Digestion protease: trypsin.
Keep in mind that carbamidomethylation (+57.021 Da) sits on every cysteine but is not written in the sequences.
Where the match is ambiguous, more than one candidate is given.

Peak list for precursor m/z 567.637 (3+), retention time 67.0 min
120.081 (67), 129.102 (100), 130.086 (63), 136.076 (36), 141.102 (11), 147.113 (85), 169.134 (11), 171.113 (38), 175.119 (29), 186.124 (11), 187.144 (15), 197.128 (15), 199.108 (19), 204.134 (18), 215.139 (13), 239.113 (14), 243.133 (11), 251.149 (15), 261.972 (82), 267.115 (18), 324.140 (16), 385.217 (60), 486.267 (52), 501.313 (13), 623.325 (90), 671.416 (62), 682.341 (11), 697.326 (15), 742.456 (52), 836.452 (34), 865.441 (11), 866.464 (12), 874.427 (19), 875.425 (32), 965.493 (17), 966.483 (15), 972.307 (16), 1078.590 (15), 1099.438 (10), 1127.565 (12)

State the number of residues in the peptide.
14 residues.

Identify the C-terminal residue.
The residue is lysine (K).

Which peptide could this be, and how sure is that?
RLDTHLEFDVNTLK (firm)

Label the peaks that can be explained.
[(120.08, "imm(F)"), (129.10, "y1-H2O"), (130.09, "y1-NH3"), (147.11, "y1"), (187.14, "internal TL-CO"), (197.13, "internal TL-H2O"), (215.14, "internal TL"), (239.11, "internal TH"), (243.13, "internal LE"), (251.15, "internal HL"), (385.22, "b3"), (486.27, "b4"), (623.33, "b5"), (836.45, "y7"), (865.44, "b7"), (965.49, "y8"), (1078.59, "y9")]